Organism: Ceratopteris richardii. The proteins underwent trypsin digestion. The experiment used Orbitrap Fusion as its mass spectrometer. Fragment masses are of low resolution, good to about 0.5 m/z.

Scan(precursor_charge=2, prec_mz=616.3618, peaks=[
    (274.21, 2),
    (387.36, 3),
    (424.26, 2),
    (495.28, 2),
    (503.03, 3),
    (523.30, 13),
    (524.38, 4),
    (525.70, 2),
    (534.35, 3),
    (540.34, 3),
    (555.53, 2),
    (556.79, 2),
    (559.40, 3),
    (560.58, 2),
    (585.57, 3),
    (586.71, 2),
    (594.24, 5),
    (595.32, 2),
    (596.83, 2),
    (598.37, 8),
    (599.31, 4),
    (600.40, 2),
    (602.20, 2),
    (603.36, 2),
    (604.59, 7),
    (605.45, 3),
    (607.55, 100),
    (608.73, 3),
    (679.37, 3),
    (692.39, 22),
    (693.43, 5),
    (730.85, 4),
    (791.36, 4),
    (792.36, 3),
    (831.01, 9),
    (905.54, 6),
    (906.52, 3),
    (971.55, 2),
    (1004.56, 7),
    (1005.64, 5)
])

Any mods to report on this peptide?
No, there is none to report.

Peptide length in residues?
Residue count: 11.

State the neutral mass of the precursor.
The expression (m/z − 1.00728) × 2 evaluates to 1230.709 Da.

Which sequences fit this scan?
QVVNVASFLVR
Confidence in the match: 0.99

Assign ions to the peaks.
274.21 [y2], 387.36 [y3], 424.26 [b4-NH3], 503.03 [y9^2+], 523.30 [b5-NH3], 524.38 [b5-NH3 isotope], 534.35 [y4], 540.34 [b5], 594.24 [b6-NH3], 595.32 [b6-NH3 isotope], 603.36 [y5-H2O], 607.55 [precursor-H2O^2+], 692.39 [y6], 693.43 [y6 isotope], 905.54 [y8], 906.52 [y8 isotope], 1004.56 [y9], 1005.64 [y9 isotope]

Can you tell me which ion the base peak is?
Ion precursor-H2O^2+ is the peak at m/z 607.55: the whole peptide after loss of water.